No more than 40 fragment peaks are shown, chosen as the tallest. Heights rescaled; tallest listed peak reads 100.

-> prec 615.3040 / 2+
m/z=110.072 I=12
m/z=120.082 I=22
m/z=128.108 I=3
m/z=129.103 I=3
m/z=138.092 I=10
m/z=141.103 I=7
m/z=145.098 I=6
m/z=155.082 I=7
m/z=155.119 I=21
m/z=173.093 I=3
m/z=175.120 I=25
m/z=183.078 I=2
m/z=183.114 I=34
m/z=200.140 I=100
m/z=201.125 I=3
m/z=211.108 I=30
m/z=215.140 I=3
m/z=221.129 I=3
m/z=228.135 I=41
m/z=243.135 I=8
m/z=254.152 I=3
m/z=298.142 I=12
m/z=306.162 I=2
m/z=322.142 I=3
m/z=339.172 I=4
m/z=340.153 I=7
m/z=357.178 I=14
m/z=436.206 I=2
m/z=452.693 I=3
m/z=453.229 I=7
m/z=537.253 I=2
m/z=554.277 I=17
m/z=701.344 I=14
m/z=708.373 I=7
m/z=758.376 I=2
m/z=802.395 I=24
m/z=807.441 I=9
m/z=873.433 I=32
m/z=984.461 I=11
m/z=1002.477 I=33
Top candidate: NLEATFTFMR, probability 99%
Chemical formula: C55H84N14O16S | Theoretical neutral mass: 1228.5910 Da | Bond coverage: 8 of 9 | Protein's organism: Homo sapiens
Ions assigned: {"175.120": "y1", "306.162": "y2", "453.229": "y3", "554.277": "y4", "701.344": "y5", "802.395": "y6", "873.433": "y7", "1002.477": "y8", "228.135": "b2", "357.178": "b3", "436.206": "y3-NH3", "537.253": "y4-NH3", "984.461": "y8-H2O", "211.108": "b2-NH3", "339.172": "b3-H2O", "340.153": "b3-NH3", "200.140": "a2", "145.098": "internal AT-CO", "155.082": "internal AT-H2O", "173.093": "internal AT", "215.140": "internal LE-CO", "243.135": "internal LE", "120.082": "imm F"}

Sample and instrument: Species sampled: Homo sapiens. Ion dissociation was performed by HCD.